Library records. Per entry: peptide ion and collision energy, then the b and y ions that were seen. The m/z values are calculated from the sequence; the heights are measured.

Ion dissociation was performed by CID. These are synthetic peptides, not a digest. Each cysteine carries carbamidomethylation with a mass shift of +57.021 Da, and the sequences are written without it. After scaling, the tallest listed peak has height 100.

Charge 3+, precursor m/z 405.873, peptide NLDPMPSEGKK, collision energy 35
pic 138.108 / 1 (y2++), pic 147.113 / 12 (y1), pic 228.134 / 19 (b2), pic 231.140 / 1 (y4++), pic 274.656 / 2 (y5++),
pic 275.208 / 2 (y2), pic 323.182 / 6 (y6++), pic 332.229 / 6 (y3), pic 343.161 / 8 (b3), pic 437.229 / 27 (y8++),
pic 440.214 / 2 (b4), pic 461.272 / 2 (y4), pic 494.742 / 100 (y9++), pic 535.253 / 14 (b10++), pic 548.304 / 6 (y5),
pic 551.284 / 38 (y10++), pic 571.254 / 3 (b5), pic 645.357 / 4 (y6), pic 668.307 / 1 (b6), pic 755.339 / 1 (b7),
pic 776.397 / 1 (y7), pic 884.382 / 1 (b8), pic 941.403 / 1 (b9), pic 1069.498 / 1 (b10)

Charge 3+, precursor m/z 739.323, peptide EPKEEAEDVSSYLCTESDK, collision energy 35
pic 227.103 / 4 (b2), pic 262.140 / 19 (y2), pic 290.135 / 3 (y5++), pic 307.145 / 1 (b5++), pic 349.172 / 36 (y3),
pic 355.198 / 5 (b3), pic 370.150 / 4 (y6++), pic 407.185 / 5 (b7++), pic 426.692 / 19 (y7++), pic 478.214 / 47 (y4),
pic 484.240 / 13 (b4), pic 508.224 / 16 (y8++), pic 514.233 / 23 (b9++), pic 557.749 / 29 (b10++), pic 579.262 / 33 (y5),
pic 595.256 / 26 (y10++), pic 601.265 / 18 (b11++), pic 613.283 / 13 (b5), pic 644.790 / 5 (y11++), pic 682.796 / 74 (b12++),
pic 684.320 / 39 (b6), pic 702.303 / 14 (y12++), pic 766.825 / 4 (y13++), pic 802.343 / 16 (y14++), pic 813.362 / 9 (b7),
pic 819.354 / 7 (b14++), pic 852.377 / 100 (y7), pic 869.877 / 14 (b15++), pic 928.389 / 15 (b8), pic 931.386 / 6 (y16++),
pic 977.915 / 15 (b17++), pic 995.433 / 8 (y17++), pic 1015.440 / 29 (y8), pic 1027.458 / 22 (b9), pic 1035.428 / 22 (b18++),
pic 1102.472 / 39 (y9), pic 1114.490 / 8 (b10), pic 1189.504 / 38 (y10), pic 1201.522 / 5 (b11), pic 1288.573 / 3 (y11)

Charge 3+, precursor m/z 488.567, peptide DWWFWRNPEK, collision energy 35
pic 147.113 / 1 (y1), pic 187.108 / 1 (y3++), pic 244.129 / 1 (y4++), pic 276.155 / 1 (y2), pic 302.114 / 12 (b2),
pic 322.180 / 1 (y5++), pic 373.208 / 1 (y3), pic 415.219 / 4 (y6++), pic 488.754 / 1 (y7++), pic 489.224 / 1 (b6++),
pic 546.246 / 1 (b7++), pic 581.793 / 100 (y8++), pic 594.772 / 1 (b8++), pic 635.261 / 1 (b4), pic 643.352 / 1 (y5),
pic 659.294 / 1 (b9++), pic 674.833 / 1 (y9++), pic 821.341 / 1 (b5), pic 829.432 / 1 (y6), pic 976.500 / 1 (y7),
pic 977.442 / 1 (b6), pic 1091.485 / 1 (b7)

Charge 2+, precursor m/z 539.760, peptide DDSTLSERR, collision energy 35
pic 175.119 / 6 (y1), pic 231.061 / 1 (b2), pic 274.151 / 1 (y4++), pic 318.093 / 1 (b3), pic 331.220 / 15 (y2),
pic 381.217 / 1 (y6++), pic 419.141 / 2 (b4), pic 424.733 / 100 (y7++), pic 460.263 / 2 (y3), pic 482.246 / 69 (y8++),
pic 547.295 / 2 (y4), pic 619.257 / 1 (b6), pic 660.379 / 1 (y5), pic 748.300 / 1 (b7), pic 761.426 / 1 (y6),
pic 848.458 / 1 (y7), pic 904.401 / 4 (b8), pic 963.485 / 1 (y8)